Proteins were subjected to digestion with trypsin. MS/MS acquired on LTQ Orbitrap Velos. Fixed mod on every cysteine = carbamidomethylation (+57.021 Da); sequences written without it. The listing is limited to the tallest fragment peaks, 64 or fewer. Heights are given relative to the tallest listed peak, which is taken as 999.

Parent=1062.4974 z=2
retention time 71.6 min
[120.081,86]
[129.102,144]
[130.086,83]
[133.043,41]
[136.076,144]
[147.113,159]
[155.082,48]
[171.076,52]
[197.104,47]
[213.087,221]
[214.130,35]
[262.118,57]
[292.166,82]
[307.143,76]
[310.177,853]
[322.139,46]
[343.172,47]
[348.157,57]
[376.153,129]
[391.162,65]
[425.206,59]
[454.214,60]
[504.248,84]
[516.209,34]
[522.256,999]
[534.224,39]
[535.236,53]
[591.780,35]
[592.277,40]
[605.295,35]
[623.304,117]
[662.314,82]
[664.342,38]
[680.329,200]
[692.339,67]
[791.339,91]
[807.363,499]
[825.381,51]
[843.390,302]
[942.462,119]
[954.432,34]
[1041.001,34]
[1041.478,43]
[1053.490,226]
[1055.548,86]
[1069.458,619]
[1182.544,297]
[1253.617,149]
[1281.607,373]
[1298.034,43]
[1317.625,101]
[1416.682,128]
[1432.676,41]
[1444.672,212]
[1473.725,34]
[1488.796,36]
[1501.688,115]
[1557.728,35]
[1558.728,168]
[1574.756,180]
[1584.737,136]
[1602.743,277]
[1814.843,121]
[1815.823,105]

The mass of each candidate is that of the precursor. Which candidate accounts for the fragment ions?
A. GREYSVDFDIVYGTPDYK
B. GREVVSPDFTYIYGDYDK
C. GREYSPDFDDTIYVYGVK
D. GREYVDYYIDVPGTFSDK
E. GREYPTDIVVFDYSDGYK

A, sequence GREYSVDFDIVYGTPDYK.

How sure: very strong
Annotated peaks: 120.08: imm(F), 129.10: y1-H2O, 130.09: y1-NH3, 136.08: imm(Y), 147.11: y1, 197.10: b2-NH3, 213.09: PD internal, 214.13: b2, 292.17: y2-H2O, 310.18: y2, 322.14: YGT internal, 343.17: b3, 376.15: PDY internal, 425.21: y3, 504.25: y4-H2O, 522.26: y4, 535.24: b9 2+, 591.78: b10 2+, 592.28: b10 2+ iso1, 605.30: y5-H2O, 623.30: y5, 662.31: y6-H2O, 664.34: a6, 680.33: y6, 692.34: b6, 807.36: b7, 825.38: y7-H2O, 843.39: y7, 942.46: y8, 954.43: b8, 1053.49: p-H2O 2+, 1055.55: y9, 1069.46: b9, 1182.54: b10, 1253.62: a11, 1281.61: b11, 1317.63: y11, 1416.68: a12, 1432.68: y12, 1444.67: b12, 1501.69: b13, 1574.76: a14, 1584.74: b14-H2O, 1602.74: b14, 1814.84: b16